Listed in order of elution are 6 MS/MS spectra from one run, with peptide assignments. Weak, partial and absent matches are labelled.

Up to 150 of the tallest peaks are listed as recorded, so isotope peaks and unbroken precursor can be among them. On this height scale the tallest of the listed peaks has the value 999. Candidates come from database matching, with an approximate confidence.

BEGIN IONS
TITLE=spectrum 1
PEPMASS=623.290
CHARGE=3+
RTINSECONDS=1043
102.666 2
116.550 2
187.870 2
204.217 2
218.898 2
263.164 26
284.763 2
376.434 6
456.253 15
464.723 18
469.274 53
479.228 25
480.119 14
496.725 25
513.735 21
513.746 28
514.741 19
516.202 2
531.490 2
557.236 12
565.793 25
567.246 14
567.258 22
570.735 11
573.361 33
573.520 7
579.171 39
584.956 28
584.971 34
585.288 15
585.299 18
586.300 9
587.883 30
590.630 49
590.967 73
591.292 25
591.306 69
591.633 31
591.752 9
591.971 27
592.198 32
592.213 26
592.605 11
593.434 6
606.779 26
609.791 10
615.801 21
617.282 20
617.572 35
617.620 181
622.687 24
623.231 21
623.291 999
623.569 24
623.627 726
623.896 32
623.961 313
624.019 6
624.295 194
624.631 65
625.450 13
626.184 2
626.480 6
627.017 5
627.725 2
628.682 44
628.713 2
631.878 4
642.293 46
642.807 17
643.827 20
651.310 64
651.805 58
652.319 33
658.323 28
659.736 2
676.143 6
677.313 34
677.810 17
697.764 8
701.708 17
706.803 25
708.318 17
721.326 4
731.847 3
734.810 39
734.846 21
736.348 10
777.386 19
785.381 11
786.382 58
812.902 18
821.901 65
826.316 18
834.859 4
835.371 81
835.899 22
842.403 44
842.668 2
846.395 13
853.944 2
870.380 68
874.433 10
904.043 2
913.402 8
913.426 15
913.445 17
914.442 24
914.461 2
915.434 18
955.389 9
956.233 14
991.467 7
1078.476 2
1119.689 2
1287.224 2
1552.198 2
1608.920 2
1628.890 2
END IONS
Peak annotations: 456.253 is y4, 785.381 is y7 +EAE, 842.403 is y8 +G, 913.445 is y9 +A, 651.310 is y13 2+, 734.810 is y14 2+ +S[Phospho], 834.859 is y16 2+ +TV, 870.380 is y17 2+ +A, 567.258 is b5, 721.326 is b7 +PG, 513.746 is b10 2+ +PHA, 606.779 is b12 2+ +GE, 642.293 is b13 2+ +A, 706.803 is b14 2+ +E, 642.807 is y13-NH3 2+, 469.274 is b5-H3PO4, 590.630 is precursor-H3PO4 3+, 617.282 is precursor-H2O 3+, 617.620 is precursor-NH3 3+, 623.291 is precursor 3+, 590.967 is precursor-H3PO4 3+ isotope, 591.306 is precursor-H3PO4 3+ 2nd isotope, 623.627 is precursor 3+ isotope, 623.961 is precursor 3+ 2nd isotope, 624.295 is precursor 3+ 3rd isotope
Suggested sequence: KATVS[Phospho]PGPHAGEAEPPSR
Reliability: 98%
Formula: C76H123N24O29P
Intensity explained: 66%
Backbone bonds with an ion: 11 of 17
Taxon: Homo sapiens

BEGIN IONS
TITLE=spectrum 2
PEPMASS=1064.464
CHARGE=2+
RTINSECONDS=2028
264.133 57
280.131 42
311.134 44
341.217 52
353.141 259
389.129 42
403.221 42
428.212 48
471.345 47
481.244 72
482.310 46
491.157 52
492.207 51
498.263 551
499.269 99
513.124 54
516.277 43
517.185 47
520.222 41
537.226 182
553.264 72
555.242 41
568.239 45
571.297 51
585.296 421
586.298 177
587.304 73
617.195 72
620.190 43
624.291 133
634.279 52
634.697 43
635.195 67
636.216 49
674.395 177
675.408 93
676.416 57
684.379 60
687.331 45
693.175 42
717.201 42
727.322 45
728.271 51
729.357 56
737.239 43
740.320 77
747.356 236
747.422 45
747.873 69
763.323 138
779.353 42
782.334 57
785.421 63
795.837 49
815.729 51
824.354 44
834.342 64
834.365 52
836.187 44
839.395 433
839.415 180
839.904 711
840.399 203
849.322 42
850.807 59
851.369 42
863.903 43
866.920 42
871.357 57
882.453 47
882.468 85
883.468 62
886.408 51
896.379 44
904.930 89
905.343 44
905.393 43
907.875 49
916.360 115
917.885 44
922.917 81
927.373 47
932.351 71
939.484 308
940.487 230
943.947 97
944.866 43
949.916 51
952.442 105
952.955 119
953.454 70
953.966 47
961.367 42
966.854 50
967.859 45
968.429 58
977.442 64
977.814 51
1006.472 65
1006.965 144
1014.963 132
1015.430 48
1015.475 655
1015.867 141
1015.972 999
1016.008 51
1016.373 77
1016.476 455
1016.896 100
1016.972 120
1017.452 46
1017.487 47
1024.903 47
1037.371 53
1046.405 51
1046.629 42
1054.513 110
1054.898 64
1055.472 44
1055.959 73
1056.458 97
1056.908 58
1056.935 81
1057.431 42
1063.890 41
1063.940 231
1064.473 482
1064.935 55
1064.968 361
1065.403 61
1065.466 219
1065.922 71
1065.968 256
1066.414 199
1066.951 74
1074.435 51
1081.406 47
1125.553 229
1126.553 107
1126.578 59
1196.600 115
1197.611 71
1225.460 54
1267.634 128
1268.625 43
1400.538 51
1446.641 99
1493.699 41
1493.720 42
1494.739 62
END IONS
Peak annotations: 498.263 is y4, 585.296 is y5 +S, 684.379 is y6 +V, 785.421 is y7 +T, 882.468 is y8 +P, 939.484 is y9 +G, 1054.513 is y10 +D, 1125.553 is y11 +A, 1196.600 is y12 +A, 1267.634 is y13 +A, 1493.720 is y15 +PE, 747.356 is y15 2+, 839.415 is y17 2+ +PS, 952.442 is y19 2+ +PE, 635.195 is b6, 932.351 is b9 +PEA, 1074.435 is b11 +AA, 481.244 is y4-NH3, 943.947 is y19-NH3 2+, 353.141 is b4-H3PO4, 537.226 is b6-H3PO4, 617.195 is b6-H2O, 634.279 is b7-H3PO4, 763.323 is b8-H3PO4, 834.365 is b9-H3PO4, 905.393 is b10-H3PO4, 1015.475 is precursor-H3PO4 2+, 1055.472 is precursor-H2O 2+, 1055.959 is precursor-NH3 2+, 491.157 is internal S[Phospho]PEP, 553.264 is internal PSPEAA, 555.242 is internal PEAAAD, 499.269 is y4 isotope, 586.298 is y5 isotope, 587.304 is y5 2nd isotope, 883.468 is y8 isotope, 940.487 is y9 isotope, 1015.972 is precursor-H3PO4 2+ isotope, 1016.476 is precursor-H3PO4 2+ 2nd isotope, 1016.972 is precursor-H3PO4 2+ 3rd isotope, 1056.458 is precursor-NH3 2+ isotope, 1126.553 is y11 isotope, 1197.611 is y12 isotope
Suggested sequence: GS[Phospho]PEPSPEAAADGPTVSPPER
Reliability: 80%
Other candidates: GSPEPS[Phospho]PEAAADGPTVSPPER (prob. 15%)
Taxon: Homo sapiens

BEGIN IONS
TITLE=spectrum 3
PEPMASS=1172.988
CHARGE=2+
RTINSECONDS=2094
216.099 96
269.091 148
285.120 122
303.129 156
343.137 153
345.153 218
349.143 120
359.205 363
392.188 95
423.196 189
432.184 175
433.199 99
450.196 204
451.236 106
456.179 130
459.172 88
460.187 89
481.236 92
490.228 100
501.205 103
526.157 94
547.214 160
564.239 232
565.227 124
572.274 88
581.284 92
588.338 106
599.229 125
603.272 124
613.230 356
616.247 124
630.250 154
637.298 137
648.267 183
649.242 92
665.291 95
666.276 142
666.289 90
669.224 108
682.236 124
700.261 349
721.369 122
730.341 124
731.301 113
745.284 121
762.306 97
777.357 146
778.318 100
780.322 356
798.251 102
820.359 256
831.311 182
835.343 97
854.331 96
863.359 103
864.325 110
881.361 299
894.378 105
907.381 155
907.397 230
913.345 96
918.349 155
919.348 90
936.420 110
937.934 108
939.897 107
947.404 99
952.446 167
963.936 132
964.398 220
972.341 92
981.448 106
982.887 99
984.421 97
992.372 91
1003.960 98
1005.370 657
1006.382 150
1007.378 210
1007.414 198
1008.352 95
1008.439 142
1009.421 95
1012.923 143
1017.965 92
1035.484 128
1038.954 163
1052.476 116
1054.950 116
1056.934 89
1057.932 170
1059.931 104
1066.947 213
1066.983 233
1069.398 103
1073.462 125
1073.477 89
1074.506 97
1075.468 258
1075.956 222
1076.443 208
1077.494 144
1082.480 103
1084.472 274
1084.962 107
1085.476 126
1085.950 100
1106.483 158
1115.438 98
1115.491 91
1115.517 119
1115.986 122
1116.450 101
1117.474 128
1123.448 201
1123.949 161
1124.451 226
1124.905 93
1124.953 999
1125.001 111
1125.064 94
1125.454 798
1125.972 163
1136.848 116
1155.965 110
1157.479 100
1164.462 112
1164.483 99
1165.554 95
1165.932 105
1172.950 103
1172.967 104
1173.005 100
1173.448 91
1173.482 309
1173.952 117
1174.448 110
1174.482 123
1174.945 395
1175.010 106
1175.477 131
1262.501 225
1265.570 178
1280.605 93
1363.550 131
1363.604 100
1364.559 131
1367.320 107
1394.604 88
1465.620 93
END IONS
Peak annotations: 359.205 is y3 +PSR, 613.230 is y5 +SS[Phospho], 700.261 is y6 +S, 831.311 is y7 +M, 918.349 is y8 +S, 1005.370 is y9 +S, 1175.477 is y11 +GI, 1262.501 is y12 +S, 1363.550 is y13 +T, 216.099 is b2 +SQ, 303.129 is b3 +S, 450.196 is b4 +F, 564.239 is b5 +N, 665.291 is b6 +T, 780.322 is b7 +D, 881.361 is b8 +T, 820.359 is y8-H3PO4, 907.397 is y9-H3PO4, 1077.494 is y11-H3PO4, 1157.479 is y11-H2O, 1265.570 is y13-H3PO4, 1012.923 is y19-H2O 2+, 1056.934 is y20-NH3 2+, 285.120 is b3-H2O, 432.184 is b4-H2O, 547.214 is b5-NH3, 648.267 is b6-NH3, 762.306 is b7-H2O, 863.359 is b8-H2O, 864.325 is b8-NH3, 964.398 is b9-H2O, 1164.462 is precursor-NH3 2+, 919.348 is y8 isotope, 1006.382 is y9 isotope, 1364.559 is y13 isotope
Suggested sequence: SQSFNTDTTTSGISSMSSS[Phospho]PSR
Reliability: 85%
Other candidates: SQSFNTDTTTSGISSMSS[Phospho]SPSR (prob. 5%)
Formula: C89H146N27O43PS
Intensity explained: 29%
Backbone bonds with an ion: 16 of 21
Taxon: Homo sapiens

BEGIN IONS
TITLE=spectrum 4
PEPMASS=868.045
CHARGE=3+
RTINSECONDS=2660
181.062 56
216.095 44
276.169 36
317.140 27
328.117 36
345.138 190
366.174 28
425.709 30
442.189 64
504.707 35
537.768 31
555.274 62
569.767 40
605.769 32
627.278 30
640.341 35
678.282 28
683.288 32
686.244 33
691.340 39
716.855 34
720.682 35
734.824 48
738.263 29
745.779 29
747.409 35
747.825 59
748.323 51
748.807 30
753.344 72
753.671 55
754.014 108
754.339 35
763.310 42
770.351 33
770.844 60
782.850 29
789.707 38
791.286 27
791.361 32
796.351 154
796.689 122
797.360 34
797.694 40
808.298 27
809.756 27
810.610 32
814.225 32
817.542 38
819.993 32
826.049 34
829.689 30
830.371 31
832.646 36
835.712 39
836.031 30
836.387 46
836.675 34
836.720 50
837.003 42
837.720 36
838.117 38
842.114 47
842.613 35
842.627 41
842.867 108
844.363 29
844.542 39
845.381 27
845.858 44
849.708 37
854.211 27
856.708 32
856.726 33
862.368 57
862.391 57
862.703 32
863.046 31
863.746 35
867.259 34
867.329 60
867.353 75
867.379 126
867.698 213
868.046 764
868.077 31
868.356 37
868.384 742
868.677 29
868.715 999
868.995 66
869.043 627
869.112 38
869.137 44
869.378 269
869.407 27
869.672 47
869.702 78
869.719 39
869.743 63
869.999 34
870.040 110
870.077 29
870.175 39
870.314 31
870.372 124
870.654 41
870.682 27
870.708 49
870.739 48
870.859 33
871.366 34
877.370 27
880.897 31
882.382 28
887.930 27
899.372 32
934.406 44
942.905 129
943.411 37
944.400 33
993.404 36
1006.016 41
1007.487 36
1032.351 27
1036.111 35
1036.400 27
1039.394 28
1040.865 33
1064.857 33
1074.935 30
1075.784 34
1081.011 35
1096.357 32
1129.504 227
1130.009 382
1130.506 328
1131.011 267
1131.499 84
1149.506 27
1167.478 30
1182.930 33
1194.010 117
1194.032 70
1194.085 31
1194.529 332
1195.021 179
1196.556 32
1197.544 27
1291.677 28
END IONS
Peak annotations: 734.824 is y13 2+, 770.351 is y14 2+ +A, 942.905 is y17 2+ +SEE, 1129.504 is y20 2+ +PIY, 1194.032 is y21 2+ +E, 796.351 is y21 3+, 216.095 is b2 +SQ, 345.138 is b3 +E, 442.189 is b4 +P, 555.274 is b5 +I, 934.406 is b8 +YSE, 605.769 is y10-NH3 2+, 328.117 is b3-NH3, 317.140 is a3, 862.368 is precursor-NH3 3+, 868.046 is precursor 3+, 796.689 is y21 3+ isotope, 862.703 is precursor-NH3 3+ isotope, 868.384 is precursor 3+ isotope, 868.715 is precursor 3+ 2nd isotope, 869.043 is precursor 3+ 3rd isotope, 943.411 is y17 2+ isotope, 1130.009 is y20 2+ isotope, 1130.506 is y20 2+ 2nd isotope, 1131.011 is y20 2+ 3rd isotope
Suggested sequence: SQEPIYSEEASGPRS[Phospho]PLDMVSSR
Reliability: 55%
Other candidates: SQEPIYSEEASGPRSPLDMVS[Phospho]SR (prob. 15%); SQEPIYSEEASGPRSPLDMVSS[Phospho]R (prob. 10%); SQEPIYSEEAS[Phospho]GPRSPLDMVSSR (prob. 5%)
Taxon: Homo sapiens

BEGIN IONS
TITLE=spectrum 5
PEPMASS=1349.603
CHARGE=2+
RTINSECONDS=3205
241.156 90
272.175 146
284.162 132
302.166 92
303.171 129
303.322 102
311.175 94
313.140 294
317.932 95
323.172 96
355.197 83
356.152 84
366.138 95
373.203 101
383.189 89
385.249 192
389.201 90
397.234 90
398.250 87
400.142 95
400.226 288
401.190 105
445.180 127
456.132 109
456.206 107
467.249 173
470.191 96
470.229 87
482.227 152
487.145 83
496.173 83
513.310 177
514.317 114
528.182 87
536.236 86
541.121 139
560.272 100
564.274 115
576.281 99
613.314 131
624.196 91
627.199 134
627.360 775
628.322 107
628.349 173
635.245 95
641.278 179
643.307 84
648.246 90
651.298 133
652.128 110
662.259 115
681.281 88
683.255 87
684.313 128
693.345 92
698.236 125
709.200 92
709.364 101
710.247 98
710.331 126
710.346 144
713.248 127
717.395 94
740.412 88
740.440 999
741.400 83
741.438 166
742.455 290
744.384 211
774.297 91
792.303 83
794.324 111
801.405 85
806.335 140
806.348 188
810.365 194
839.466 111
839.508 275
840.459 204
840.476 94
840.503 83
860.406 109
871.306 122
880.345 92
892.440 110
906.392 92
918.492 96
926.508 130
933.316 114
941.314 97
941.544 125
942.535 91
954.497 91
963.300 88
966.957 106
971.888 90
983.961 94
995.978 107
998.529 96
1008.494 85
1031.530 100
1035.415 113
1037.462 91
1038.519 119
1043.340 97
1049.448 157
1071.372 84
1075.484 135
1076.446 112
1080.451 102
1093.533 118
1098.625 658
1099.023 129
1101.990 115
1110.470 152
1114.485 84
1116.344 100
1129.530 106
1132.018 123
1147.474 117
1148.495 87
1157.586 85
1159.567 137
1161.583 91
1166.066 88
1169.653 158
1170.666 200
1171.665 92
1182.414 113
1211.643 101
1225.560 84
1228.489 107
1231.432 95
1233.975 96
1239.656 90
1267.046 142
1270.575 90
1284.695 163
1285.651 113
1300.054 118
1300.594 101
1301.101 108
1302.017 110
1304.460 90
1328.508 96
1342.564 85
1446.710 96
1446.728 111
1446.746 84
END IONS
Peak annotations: 272.175 is y2 +PR, 400.226 is y3 +Q, 513.310 is y4 +L, 627.360 is y5 +N, 740.440 is y6 +L, 839.508 is y7 +V, 1098.625 is y10 +GTT, 1169.653 is y11 +A, 1284.695 is y12 +D, 1049.448 is y20 2+, 302.166 is b3 +TIS, 1228.489 is b12, 810.365 is y15-H2O 2+, 284.162 is b3-H2O, 514.317 is y4 isotope, 741.438 is y6 isotope, 1170.666 is y11 isotope, 1171.665 is y11 2nd isotope
Suggested sequence: TISIADGNSSDS[Phospho]DADAGTTVLNLQPR
Reliability: 30%
Other candidates: TISIADGNSS[Phospho]DSDADAGTTVLNLQPR (prob. 25%); TISIADGNS[Phospho]SDSDADAGTTVLNLQPR (prob. 15%); TIS[Phospho]IADGNSSDSDADAGTTVLNLQPR (prob. 15%); anything else (prob. 15%)
Taxon: Homo sapiens

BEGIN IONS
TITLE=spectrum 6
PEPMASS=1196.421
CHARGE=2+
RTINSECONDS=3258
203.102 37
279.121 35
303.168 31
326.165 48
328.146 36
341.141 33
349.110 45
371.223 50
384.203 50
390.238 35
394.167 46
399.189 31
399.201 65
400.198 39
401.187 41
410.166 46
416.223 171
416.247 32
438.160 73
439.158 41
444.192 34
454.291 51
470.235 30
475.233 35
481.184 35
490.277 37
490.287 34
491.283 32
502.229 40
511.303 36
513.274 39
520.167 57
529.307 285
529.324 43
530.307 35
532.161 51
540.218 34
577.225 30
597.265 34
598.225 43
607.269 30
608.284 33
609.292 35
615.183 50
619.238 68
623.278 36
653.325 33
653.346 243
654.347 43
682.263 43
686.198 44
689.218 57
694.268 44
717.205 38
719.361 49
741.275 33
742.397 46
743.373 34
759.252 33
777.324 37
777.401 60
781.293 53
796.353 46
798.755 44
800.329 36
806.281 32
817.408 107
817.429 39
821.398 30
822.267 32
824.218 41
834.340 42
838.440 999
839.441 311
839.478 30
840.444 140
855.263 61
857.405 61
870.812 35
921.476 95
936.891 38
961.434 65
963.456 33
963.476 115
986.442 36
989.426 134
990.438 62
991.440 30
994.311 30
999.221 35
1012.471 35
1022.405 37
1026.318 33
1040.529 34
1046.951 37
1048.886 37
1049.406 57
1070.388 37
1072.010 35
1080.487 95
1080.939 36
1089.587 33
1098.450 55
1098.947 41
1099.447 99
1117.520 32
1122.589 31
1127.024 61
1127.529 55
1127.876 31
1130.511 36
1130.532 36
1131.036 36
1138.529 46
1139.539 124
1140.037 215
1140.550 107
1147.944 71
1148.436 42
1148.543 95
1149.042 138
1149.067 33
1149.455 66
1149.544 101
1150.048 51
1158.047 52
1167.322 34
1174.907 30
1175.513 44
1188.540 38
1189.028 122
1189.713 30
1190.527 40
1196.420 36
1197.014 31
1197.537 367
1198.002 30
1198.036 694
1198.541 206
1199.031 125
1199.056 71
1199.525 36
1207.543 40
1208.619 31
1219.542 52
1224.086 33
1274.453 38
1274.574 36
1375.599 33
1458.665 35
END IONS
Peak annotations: 490.287 is y4, 653.346 is y5 +Y, 963.476 is y7 +FY, 1207.543 is y9 +ED, 717.205 is b6, 999.221 is b8 +S[Phospho]D, 371.223 is y3-H2O, 1190.527 is y9-NH3, 1375.599 is y11-H2O, 341.141 is b4-H3PO4, 619.238 is b6-H3PO4, 1196.420 is precursor 2+, 654.347 is y5 isotope
Suggested sequence: VGDS[Phospho]DYS[Phospho]DGEEDFYYTEIK
Reliability: 75%
Other candidates: VGDSDY[Phospho]S[Phospho]DGEEDFYYTEIK (prob. 15%)
Taxon: Homo sapiens

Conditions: Sample origin: Homo sapiens. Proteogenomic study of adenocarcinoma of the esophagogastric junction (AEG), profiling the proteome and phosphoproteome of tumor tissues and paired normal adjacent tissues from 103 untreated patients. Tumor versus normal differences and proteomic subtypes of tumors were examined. Protein cleavage by trypsin. Acquisition was done on autoflex.